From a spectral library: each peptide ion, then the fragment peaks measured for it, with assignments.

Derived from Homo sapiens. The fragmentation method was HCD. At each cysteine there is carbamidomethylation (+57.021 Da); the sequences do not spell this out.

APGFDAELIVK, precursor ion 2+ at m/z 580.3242
[
120.081(11) <imm F>
129.102(7) <y_1-H2O>
130.086(7) <y_1-NH3>
141.102(25) <a_2>
143.118(10)
147.113(22) <y_1>
155.082(8) <int. PG>
157.134(11)
169.098(6) <b_2>
185.129(26)
187.816(4)
189.987(5)
226.119(6) <b_3>
246.182(12) <y_2>
262.088(5)
345.194(7)
359.265(8) <y_3>
359.513(5)
361.154(6)
417.178(10) <int. PGFD>
429.202(8) <int. DAEL>
464.942(7)
472.347(11) <y_4>
516.295(100)
544.806(69) <y_10^2>
615.360(31)
617.261(11) <int. PGFDAE>
633.287(7)
636.789(7)
672.433(19) <y_6>
730.348(12)
762.401(16)
787.464(26) <y_7>
812.435(17)
876.445(31)
911.511(9)
934.523(28) <y_8>
936.529(7)
945.671(7)
975.494(10)
991.546(60) <y_9>
]
Estimated confidence: 0.99

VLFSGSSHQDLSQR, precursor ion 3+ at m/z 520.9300
[
110.072(10) <imm H>
120.081(37) <imm F>
136.076(2)
143.118(1)
145.060(2) <int. SG>
149.045(11)
150.045(2)
158.092(3) <y_1-NH3>
162.091(5)
167.055(6)
169.097(1)
175.119(15) <y_1>
183.149(3)
185.165(100) <a_2>
207.089(1) <int. SH-H2O>
207.113(9) <int. FS-CO>
212.102(3)
213.159(32) <b_2>
214.081(2)
216.099(3) <int. SQ>
217.097(3) <int. FS-H2O>
223.063(3)
225.097(8) <int. SH>
233.164(7) <int. LF-CO>
235.107(7) <int. FS>
239.094(3)
249.098(1)
261.158(1) <int. LF>
266.123(4) <int. HQ>
274.119(1)
281.051(16)
283.051(7)
286.150(3) <y_2-NH3>
287.211(1)
299.061(42)
301.058(26)
303.176(6) <y_2>
315.206(3)
342.018(1)
344.975(8)
346.974(6)
359.028(4)
360.028(4)
361.025(4)
373.183(1) <y_3-NH3>
381.151(1) <int. HQD>
390.208(20) <y_3>
410.177(1)
415.036(2)
416.034(6)
417.035(9)
424.703(5)
428.190(3)
438.174(3)
442.222(26) <y_7^2>
456.183(3)
476.731(1) <y_8-H2O^2>
477.229(3) <y_8-NH3^2>
485.281(2) <y_4-H2O>
485.737(7) <y_8^2>
486.245(4)
503.221(2)
503.293(49) <y_4>
529.253(6) <y_9^2>
540.249(2)
548.761(5) <y_10-H2O^2>
557.251(3)
557.765(17) <y_10^2>
575.259(3)
583.767(2)
584.250(3)
585.241(4)
592.275(5) <y_11-H2O^2>
592.776(7) <y_11-H2O^2 isotope>
601.281(30) <y_11^2>
603.252(4)
606.273(2)
618.320(33) <y_5>
648.298(3)
656.801(1)
657.298(5)
665.808(8) <y_12-H2O^2>
666.309(10) <y_12-H2O^2 isotope>
668.440(1)
674.814(28) <y_12^2>
675.316(31) <y_12^2 isotope>
699.268(5)
728.362(5) <y_6-H2O>
729.357(9) <y_6-NH3>
731.338(5)
731.855(3)
746.377(41) <y_6>
781.384(1)
846.336(4)
883.437(18) <y_7>
959.422(2)
970.471(7) <y_8>
1057.487(3)
1114.517(6) <y_10>
1201.557(4) <y_11>
]
Estimated confidence: 0.99

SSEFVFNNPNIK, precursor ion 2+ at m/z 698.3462
[
143.118(16)
147.076(4) <a_2>
147.113(20) <y_1>
155.081(3)
157.060(12) <b_2-H2O>
171.859(3)
173.128(15)
175.071(13) <b_2>
175.119(5)
187.144(39)
199.072(4)
199.181(20)
201.123(7)
212.104(14)
213.159(3)
215.139(21)
219.149(13)
227.175(13)
231.113(4)
242.149(4)
247.143(4)
249.122(5)
254.149(3)
259.108(5)
260.197(4) <y_2>
262.119(3)
265.216(3)
277.118(16)
284.195(4)
286.103(41) <b_3-H2O>
296.136(7)
298.177(13)
304.114(33) <b_3>
315.166(7)
316.187(4)
325.186(4) <int. PNI>
358.166(4)
364.150(5) <int. SEF>
400.254(4)
409.219(6)
422.717(3)
428.252(7)
433.173(7) <b_4-H2O>
451.184(17) <b_4>
471.293(50) <y_4>
480.229(4)
494.298(7)
503.269(3)
521.764(5)
543.744(4)
550.253(4) <b_5>
557.804(4)
557.985(13)
558.054(30)
558.120(39)
558.193(32)
558.266(19)
558.346(11)
558.427(5)
558.513(5)
569.303(4)
585.333(17) <y_5>
590.800(5)
591.302(7)
599.809(20)
600.304(25)
607.312(4)
612.313(4)
631.852(5)
645.344(5)
651.302(4)
666.297(4)
682.350(5) <y_6-NH3>
683.321(4)
700.390(7)
723.371(5)
769.391(14)
829.418(5) <y_7-NH3>
838.400(8)
846.446(100) <y_7>
856.414(37)
865.405(8)
866.425(7)
913.457(6)
937.460(5)
938.476(4)
945.517(51) <y_8>
953.480(4)
964.467(14)
967.479(4)
969.503(6)
984.531(4)
1022.470(4) <b_9>
1026.526(15)
1076.529(5)
1092.583(28) <y_9>
1170.569(34)
1179.603(7)
1222.615(6)
1223.616(13)
]
Estimated confidence: 0.99